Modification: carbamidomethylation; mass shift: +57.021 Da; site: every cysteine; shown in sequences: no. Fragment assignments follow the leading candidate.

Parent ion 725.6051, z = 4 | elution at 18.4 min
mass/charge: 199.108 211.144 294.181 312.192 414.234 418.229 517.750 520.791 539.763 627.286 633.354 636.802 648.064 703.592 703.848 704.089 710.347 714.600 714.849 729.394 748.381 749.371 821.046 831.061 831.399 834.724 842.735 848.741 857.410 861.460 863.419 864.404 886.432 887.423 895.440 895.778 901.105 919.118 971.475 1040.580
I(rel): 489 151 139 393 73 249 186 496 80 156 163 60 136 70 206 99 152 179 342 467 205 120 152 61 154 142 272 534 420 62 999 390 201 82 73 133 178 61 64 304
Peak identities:
418.229 → y4
633.354 → y6 +SK
748.381 → y7 +D
861.460 → y8 +L
831.399 → y15 2+
831.061 → y22 3+
863.419 → y23 3+ +P
901.105 → y24 3+ +L
199.108 → b2 +TP
312.192 → b3 +L
294.181 → b3-H2O
Peptide call: TPLPTLNERDTEQPTLGHLDSKPSSK with a calcium ion in place of two protons (+37.947 Da); the site is not settled (tentative)
Precursor neutral mass: 2898.391 Da

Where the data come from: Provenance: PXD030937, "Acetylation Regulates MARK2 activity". Organism(s): Homo sapiens. Digest: trypsin. Acquisition: HCD on Q Exactive HF.